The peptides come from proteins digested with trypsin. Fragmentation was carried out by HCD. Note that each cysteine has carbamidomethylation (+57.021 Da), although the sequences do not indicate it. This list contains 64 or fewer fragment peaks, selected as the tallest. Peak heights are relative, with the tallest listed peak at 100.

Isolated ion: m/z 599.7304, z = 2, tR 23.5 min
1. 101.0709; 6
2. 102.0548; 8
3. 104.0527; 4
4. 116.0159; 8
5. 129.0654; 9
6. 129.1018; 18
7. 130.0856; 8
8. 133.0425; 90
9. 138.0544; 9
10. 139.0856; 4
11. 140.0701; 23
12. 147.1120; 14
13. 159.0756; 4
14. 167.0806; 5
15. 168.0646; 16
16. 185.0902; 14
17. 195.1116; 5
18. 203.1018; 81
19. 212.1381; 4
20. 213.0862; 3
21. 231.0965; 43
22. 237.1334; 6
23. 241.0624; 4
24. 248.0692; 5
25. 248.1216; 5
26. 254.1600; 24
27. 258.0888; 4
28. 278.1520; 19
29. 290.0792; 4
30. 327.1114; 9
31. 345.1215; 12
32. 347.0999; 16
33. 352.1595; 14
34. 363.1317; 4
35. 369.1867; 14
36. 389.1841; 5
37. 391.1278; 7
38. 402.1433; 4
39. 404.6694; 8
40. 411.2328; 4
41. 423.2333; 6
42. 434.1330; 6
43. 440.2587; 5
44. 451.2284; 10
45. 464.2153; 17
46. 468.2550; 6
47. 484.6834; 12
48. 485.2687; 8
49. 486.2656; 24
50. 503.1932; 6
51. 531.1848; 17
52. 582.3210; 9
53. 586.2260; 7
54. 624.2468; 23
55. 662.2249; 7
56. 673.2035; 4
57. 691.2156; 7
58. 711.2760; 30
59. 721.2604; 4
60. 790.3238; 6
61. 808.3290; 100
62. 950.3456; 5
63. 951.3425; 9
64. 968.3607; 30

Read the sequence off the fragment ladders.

The precursor ion at m/z 599.7304 carries charge 2+, so its neutral mass is 1197.446 Da.

The y-ion series, read from the C-terminus, with a start of 19.018 (water plus a proton):
y1 147.1120: +128.0942 = K
y2 278.1520: +131.0400 = M
y(n) 464.2153: +186.0633 = a gap, perhaps W, or A + D, or E + G
y(n) 624.2468: +160.0315 = C(+57.02)
y(n) 711.2760: +87.0292 = S
y(n) 808.3290: +97.0530 = P
y(n) 968.3607: +160.0317 = C(+57.02)
MH+ minus the last y ion: 230.09 = a gap, perhaps E + T, or M + V

Reading the b ions from the N-terminus, with a proton (1.007) as the start:
b2 231.0965: +230.0892 = a gap, perhaps E + T, or M + V
b3 391.1278: +160.0313 = C(+57.02)

Together the steps give (230.0892 Da)CPSC(186.0633 Da)MK, with each open stretch written as its mass.

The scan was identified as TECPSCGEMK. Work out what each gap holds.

TE accounts for the 230.0892 gap (calc. 230.090).
GE accounts for the 186.0633 gap (calc. 186.064).
Whole peptide: calculated 1197.446 Da, measured 1197.446.

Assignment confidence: confident
Fragment matches:
m/z 147.1120: y1 +K
m/z 278.1520: y2 +M
m/z 464.2153: y4 +GE
m/z 624.2468: y5 +C
m/z 711.2760: y6 +S
m/z 808.3290: y7 +P
m/z 404.6694: y7++
m/z 968.3607: y8 +C
m/z 484.6834: y8++
m/z 231.0965: b2 +TE
m/z 391.1278: b3 +C
m/z 129.1018: y1-H2O
m/z 130.0856: y1-NH3
m/z 389.1841: y3-H2O
m/z 790.3238: y7-H2O
m/z 950.3456: y8-H2O
m/z 213.0862: b2-H2O
m/z 203.1018: a2
m/z 363.1317: a3
m/z 167.0806: internal-PS-H2O
m/z 185.0902: internal-PS
m/z 248.0692: internal-SC
m/z 258.0888: internal-CP
m/z 290.0792: internal-EC
m/z 327.1114: internal-CPS-H2O
m/z 345.1215: internal-CPS
m/z 347.0999: internal-CGE
m/z 402.1433: internal-PSCG
m/z 434.1330: internal-SCGE
m/z 531.1848: internal-PSCGE
m/z 662.2249: internal-PSCGEM
m/z 102.0548: imm. E
m/z 104.0527: imm. M
m/z 133.0425: imm. C(cam)